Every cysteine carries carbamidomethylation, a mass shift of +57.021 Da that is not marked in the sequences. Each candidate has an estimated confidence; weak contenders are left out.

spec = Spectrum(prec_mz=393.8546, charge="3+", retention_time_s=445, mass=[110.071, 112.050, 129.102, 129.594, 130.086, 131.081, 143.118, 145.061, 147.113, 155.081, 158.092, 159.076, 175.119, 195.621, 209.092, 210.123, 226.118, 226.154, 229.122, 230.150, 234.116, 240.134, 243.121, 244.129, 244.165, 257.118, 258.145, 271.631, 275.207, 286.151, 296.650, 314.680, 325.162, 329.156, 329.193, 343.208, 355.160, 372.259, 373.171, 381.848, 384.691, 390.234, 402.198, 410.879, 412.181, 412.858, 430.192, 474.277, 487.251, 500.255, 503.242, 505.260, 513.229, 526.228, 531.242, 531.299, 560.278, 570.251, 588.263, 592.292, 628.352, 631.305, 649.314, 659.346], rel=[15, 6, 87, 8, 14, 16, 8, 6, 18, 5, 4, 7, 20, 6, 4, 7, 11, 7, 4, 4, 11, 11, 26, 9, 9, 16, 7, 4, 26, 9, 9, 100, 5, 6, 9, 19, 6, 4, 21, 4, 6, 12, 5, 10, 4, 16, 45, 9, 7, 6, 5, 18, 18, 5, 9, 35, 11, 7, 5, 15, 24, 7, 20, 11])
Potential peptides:
1. [Acetyl]-SKDGTGSDDKK | 0.99
Modified residues: acetylation on the N-terminus; Elemental formula: C46H78N14O22; Calculated mass: 1178.5415 Da; Precursor error: +0.4 ppm; Source protein: Microtubule-associated protein tau (MAPT, P10636); Position in protein: 382-392; Taxon: Homo sapiens; Order not shown by the fragments: S1-K2
Assignments:
  147.11 y1
  275.21 y2
  390.23 y3
  195.62 y3^2+
  505.26 y4
  592.29 y5
  296.65 y5^2+
  649.31 y6
  325.16 y6^2+
  258.15 b2
  373.17 b3
  430.19 b4
  531.24 b5
  588.26 b6
  129.10 y1-H2O
  130.09 y1-NH3
  129.59 y2-NH3^2+
  487.25 y4-H2O
  244.13 y4-H2O^2+
  631.31 y6-H2O
  240.13 b2-H2O
  355.16 b3-H2O
  412.18 b4-H2O
  513.23 b5-H2O
  257.12 b5-H2O^2+
  570.25 b6-H2O
  230.15 a2
  402.20 a4
  503.24 a5

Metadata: The specimen is from Homo sapiens. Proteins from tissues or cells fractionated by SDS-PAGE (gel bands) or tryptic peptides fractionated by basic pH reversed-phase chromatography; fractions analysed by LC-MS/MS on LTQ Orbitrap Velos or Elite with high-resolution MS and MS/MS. Experimental condition: clinical group: histologically normal; time: adult; material: frontal cortex; extract: basic reversed-phase peptide fractionation; method: basic reversed-phase fractionation, LTQ Orbitrap Elite; fraction: 01. Digest: trypsin. MS2 fragmentation method: HCD.